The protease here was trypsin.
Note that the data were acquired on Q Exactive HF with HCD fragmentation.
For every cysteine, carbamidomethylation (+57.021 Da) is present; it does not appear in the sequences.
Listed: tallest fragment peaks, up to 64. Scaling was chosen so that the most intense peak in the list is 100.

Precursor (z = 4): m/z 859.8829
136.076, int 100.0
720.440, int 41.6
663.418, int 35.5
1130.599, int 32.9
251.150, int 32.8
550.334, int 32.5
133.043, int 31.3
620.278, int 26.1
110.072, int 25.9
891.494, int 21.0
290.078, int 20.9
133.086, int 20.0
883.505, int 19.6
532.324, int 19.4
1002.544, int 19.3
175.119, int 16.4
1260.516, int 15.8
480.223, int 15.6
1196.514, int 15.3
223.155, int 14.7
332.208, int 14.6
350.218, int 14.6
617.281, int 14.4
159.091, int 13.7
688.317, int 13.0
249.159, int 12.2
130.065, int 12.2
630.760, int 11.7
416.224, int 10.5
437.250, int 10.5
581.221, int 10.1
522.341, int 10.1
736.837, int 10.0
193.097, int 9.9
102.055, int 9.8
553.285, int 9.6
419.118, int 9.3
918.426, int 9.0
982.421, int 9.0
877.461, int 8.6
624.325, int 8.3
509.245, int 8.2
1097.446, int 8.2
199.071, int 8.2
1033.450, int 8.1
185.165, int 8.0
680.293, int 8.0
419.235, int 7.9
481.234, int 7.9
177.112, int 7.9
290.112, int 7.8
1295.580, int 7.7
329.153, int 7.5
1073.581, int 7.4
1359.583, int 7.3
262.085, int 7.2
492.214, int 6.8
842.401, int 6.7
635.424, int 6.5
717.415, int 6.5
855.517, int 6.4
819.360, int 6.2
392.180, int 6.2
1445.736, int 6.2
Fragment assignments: 102.055 -> imm. E | 110.072 -> imm. H | 133.043 -> imm. C(cam) | 136.076 -> imm. Y | 175.119 -> y1 | 223.155 -> a2 | 251.150 -> b2 | 262.085 -> internal CE-CO | 290.078 -> internal CE | 350.218 -> b3 | 416.224 -> y4-CH4SO | 419.235 -> b4-H2O | 437.250 -> b4 | 480.223 -> y4 | 522.341 -> a5 | 532.324 -> b5-H2O | 550.334 -> b5 | 553.285 -> y5-CH4SO | 617.281 -> y5 | 624.325 -> y6-CH4SO | 630.760 -> y10++ | 635.424 -> a6 | 663.418 -> b6 | 680.293 -> y11++ | 688.317 -> y6 | 720.440 -> b7 | 736.837 -> y12++ | 819.360 -> y7 | 883.505 -> b8 | 918.426 -> y8-CH4SO | 982.421 -> y8 | 1033.450 -> y9-CH4SO | 1097.446 -> y9 | 1196.514 -> y10-CH4SO | 1260.516 -> y10 | 1295.580 -> y11-CH4SO | 1359.583 -> y11
Peptide call: HLVSLIGYCEENCEM[Oxidation]ILVYDYMAHGTM[Oxidation]R (secure)
Mods: oxidation on M15 and oxidation on M27; Chemical formula: C147H226N38O47S5; Precursor mass error: -1.2 ppm; Explained intensity: 67%; Bonds covered: 17 of 27; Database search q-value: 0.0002; Stretches of unproven order: H1-L2, C9-I16, G25-M27